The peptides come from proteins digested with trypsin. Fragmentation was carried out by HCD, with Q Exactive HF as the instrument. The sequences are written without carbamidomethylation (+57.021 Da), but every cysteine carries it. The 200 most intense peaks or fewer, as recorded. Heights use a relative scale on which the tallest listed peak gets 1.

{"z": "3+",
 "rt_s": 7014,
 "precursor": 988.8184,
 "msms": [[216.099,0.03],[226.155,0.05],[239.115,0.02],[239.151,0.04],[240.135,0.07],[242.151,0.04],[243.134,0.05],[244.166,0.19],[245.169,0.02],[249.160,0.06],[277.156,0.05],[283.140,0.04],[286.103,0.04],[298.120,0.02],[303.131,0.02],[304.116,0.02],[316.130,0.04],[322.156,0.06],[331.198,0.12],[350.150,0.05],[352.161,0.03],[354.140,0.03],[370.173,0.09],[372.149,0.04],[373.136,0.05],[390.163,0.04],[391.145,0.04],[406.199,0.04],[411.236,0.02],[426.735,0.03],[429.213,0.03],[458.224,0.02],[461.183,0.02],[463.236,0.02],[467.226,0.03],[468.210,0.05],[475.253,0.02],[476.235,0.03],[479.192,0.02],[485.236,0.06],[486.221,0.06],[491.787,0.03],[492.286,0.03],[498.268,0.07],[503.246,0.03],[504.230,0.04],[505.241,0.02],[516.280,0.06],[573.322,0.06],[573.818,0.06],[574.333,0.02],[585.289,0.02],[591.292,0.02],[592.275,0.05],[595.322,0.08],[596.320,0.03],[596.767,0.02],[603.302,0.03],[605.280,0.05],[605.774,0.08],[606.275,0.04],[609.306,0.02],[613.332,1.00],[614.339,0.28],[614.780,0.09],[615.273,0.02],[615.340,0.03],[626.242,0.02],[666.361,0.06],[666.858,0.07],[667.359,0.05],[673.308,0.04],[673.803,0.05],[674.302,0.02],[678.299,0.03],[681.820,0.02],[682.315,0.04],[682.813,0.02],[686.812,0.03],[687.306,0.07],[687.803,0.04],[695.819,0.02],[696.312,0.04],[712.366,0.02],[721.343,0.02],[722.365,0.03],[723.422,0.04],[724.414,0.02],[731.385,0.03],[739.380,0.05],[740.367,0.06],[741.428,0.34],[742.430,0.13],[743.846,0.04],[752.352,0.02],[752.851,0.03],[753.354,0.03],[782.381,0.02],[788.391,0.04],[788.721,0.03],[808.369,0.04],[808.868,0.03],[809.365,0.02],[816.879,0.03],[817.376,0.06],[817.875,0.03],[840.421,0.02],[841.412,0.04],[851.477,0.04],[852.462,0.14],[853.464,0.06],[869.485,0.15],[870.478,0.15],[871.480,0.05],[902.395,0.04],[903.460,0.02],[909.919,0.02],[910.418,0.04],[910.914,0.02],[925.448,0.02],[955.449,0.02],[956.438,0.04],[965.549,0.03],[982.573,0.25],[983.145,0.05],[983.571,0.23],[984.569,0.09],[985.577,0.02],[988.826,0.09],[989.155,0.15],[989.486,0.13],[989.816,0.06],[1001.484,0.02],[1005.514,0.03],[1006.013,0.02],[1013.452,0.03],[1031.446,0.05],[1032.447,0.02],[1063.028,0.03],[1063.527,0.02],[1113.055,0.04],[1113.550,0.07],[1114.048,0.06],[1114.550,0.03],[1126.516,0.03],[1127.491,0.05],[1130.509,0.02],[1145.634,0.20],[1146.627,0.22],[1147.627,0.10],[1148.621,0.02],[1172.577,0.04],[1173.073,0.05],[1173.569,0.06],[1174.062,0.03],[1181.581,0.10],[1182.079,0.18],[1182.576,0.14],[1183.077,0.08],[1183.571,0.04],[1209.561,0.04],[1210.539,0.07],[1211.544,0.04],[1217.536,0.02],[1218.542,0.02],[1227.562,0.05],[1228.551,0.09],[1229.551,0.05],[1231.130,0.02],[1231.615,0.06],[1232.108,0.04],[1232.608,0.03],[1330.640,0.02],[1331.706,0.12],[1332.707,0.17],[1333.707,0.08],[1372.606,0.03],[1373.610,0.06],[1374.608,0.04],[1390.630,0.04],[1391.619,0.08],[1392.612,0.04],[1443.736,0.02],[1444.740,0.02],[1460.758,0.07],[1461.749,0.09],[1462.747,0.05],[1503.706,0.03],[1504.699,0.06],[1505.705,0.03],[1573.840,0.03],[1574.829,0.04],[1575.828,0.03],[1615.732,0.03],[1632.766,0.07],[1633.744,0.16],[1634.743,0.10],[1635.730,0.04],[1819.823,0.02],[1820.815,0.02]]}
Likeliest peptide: SSQ(+0.98)SIVHTN(+0.98)GNTYLEWYLQKPGQSPK, probability 0.95
Modifications: deamidation on Q3 and deamidation on N9; Molecular formula: C132H198N34O44; Calculated monoisotopic mass: 2963.4301 Da; Mass error: +1.1 ppm; Explained intensity: 76%; Bonds covered: 21 of 25; Residues whose order the peaks leave open: S1-Q3, G22-Q23, P25-K26
Marked peaks:
244.166,y2 +PK
331.198,y3 +S
516.280,y5 +GQ
613.332,y6 +P
741.428,y7 +K
869.485,y8 +Q
982.573,y9 +L
491.787,y9++
1145.634,y10 +Y
573.322,y10++
1331.706,y11 +W
666.361,y11++
1460.758,y12 +E
1573.840,y13 +L
1113.055,y19++
1181.581,y20++ +H
1231.130,y21++ +V
304.116,b3 +SSQ(+0.98)
391.145,b4 +S
504.230,b5 +I
603.302,b6 +V
740.367,b7 +H
841.412,b8 +T
956.438,b9 +N(+0.98)
1013.452,b10 +G
1127.491,b11 +N
1228.551,b12 +T
614.780,b12++
1391.619,b13 +Y
696.312,b13++
1504.699,b14 +L
752.851,b14++
1633.744,b15 +E
817.376,b15++
1819.823,b16 +W
910.418,b16++
226.155,y2-H2O
498.268,y5-H2O
595.322,y6-H2O
723.422,y7-H2O
851.477,y8-H2O
852.462,y8-NH3
426.735,y8-NH3++
965.549,y9-NH3
1443.736,y12-NH3
722.365,y12-NH3++
1172.577,y20-H2O++
286.103,b3-H2O
373.136,b4-H2O
486.221,b5-H2O
585.289,b6-H2O
1210.539,b12-H2O
605.774,b12-H2O++
1373.610,b13-H2O
687.306,b13-H2O++
743.846,b14-H2O++
1615.732,b15-H2O
808.369,b15-H2O++
476.235,a5
712.366,a7
983.145,prec-NH3+++
988.826,prec+++
216.099,int NT
239.115,int HT
242.151,int LQ
243.134,int LE
249.160,int YL-CO
277.156,int YL
283.140,int PGQ
298.120,int EW-H2O
316.130,int EW
322.156,int WY-CO
350.150,int WY
354.140,int HTN(+0.98)
370.173,int PGQS
406.199,int YLE
411.236,int QKPG
429.213,int LEW
461.183,int EWY-H2O
463.236,int WYL
467.226,int PGQSP
479.192,int EWY
591.292,int WYLQ
592.275,int YLEW
245.169,y2 M+1
492.286,y9++ M+1
573.818,y10++ M+1
596.320,y6-H2O M+1
606.275,b12-H2O++ M+1
614.339,y6 M+1
615.340,y6 M+2
666.858,y11++ M+1
667.359,y11++ M+2
687.803,b13-H2O++ M+1
742.430,y7 M+1
753.354,b14++ M+1
808.868,b15-H2O++ M+1
809.365,b15-H2O++ M+2
817.875,b15++ M+1
853.464,y8-NH3 M+1
910.914,b16++ M+1
983.571,y9 M+1
984.569,y9 M+2
985.577,y9 M+3
989.155,prec+++ M+1
989.486,prec+++ M+2
989.816,prec+++ M+3
1113.550,y19++ M+1
1114.048,y19++ M+2
1114.550,y19++ M+3
1173.073,y20-H2O++ M+1
1173.569,y20-H2O++ M+2
1174.062,y20-H2O++ M+3
1182.079,y20++ M+1
1182.576,y20++ M+2
1183.077,y20++ M+3
1211.544,b12-H2O M+1
1229.551,b12 M+1
1332.707,y11 M+1
1333.707,y11 M+2
1374.608,b13-H2O M+1
1392.612,b13 M+1
1444.740,y12-NH3 M+1
1505.705,b14 M+1
1634.743,b15 M+1
1820.815,b16 M+1